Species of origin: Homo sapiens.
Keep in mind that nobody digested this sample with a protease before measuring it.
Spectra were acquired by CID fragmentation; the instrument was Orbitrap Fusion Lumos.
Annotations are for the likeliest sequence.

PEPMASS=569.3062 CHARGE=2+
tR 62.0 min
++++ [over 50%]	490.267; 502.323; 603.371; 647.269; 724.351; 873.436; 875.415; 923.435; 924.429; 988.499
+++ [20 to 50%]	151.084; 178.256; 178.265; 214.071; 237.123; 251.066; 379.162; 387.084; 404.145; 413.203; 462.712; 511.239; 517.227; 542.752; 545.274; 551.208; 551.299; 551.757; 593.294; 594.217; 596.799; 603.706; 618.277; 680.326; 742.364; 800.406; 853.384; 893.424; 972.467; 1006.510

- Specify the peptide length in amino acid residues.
  It contains 9 residues.

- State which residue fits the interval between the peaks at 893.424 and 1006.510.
  Taking the difference yields 113.086, in agreement with leucine or isoleucine (L/I), residue mass 113.084.

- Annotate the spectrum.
  502.323 is y4, 603.371 is y5 +T, 893.424 is b7, 1006.510 is b8 +L, 404.145 is b3-18, 517.227 is b4-18, 618.277 is b5-18, 875.415 is b7-18, 988.499 is b8-18

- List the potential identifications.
  1. EEYLTKELL, probability 99%

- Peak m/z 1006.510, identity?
  The ion b8 accounts for m/z 1006.510: the first 8 residues (EEYLTKEL), charge 1+.

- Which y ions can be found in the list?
  y4 and y5.

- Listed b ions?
  b7 and b8.